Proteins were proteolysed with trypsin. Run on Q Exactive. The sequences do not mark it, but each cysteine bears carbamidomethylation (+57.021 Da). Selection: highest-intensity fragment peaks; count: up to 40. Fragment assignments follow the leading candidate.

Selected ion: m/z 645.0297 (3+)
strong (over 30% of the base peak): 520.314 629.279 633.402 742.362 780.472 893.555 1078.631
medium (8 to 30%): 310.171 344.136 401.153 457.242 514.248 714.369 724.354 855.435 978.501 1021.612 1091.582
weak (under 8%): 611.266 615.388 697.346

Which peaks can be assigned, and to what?
310.171 y2, 514.248 b5, 520.314 y4, 611.266 b6-H2O, 629.279 b6, 633.402 y5, 714.369 a7, 724.354 b7-H2O, 742.362 b7, 780.472 y6, 855.435 b8, 893.555 y7, 1021.612 y9, 1078.631 y10

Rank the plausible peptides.
LDDVADLLGGALFLPLYK
Match confidence: 99%
Alternatives: -

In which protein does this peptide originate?
Carotene epsilon-monooxygenase, chloroplastic (CYP97C1, Q6TBX7), residues 86 to 103 (other genes whose proteins hold it: 3).

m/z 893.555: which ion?
Peak m/z 893.555 -> y7: the last 7 residues (LFLPLYK), charge 1+.